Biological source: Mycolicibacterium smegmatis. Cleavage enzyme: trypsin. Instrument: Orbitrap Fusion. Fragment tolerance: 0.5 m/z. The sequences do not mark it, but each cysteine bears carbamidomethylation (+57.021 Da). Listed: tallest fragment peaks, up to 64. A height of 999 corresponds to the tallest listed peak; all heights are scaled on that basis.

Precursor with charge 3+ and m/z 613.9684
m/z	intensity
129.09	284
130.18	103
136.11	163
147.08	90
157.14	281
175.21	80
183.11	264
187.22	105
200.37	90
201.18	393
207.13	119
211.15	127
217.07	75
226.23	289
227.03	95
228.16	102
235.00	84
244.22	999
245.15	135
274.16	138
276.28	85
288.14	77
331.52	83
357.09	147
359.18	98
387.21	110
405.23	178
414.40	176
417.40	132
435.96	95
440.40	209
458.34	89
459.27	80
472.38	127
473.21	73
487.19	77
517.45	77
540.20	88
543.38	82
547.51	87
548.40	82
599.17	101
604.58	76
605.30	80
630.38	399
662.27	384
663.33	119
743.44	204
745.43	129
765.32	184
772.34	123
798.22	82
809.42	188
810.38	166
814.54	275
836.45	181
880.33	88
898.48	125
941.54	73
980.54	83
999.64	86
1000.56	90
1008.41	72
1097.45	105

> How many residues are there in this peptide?
A total of 18 residues.

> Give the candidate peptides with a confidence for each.
EVAEHGGM(ox)AQAISEGIPK - confident, 98%

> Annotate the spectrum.
y1 = 147.08, y2 = 244.22, y5 = 543.38, y6 = 630.38, y7 = 743.44, y8 = 814.54, b9 = 898.48, b11 = 1097.45, y1-H2O = 129.09, y2-H2O = 226.23, b2-H2O = 211.15, b6-H2O = 605.30, b7-H2O = 662.27, b8-H2O = 809.42, b10-H2O = 1008.41, a2 = 201.18, y4 or b8++ = 414.40, b7-H2O isotope = 663.33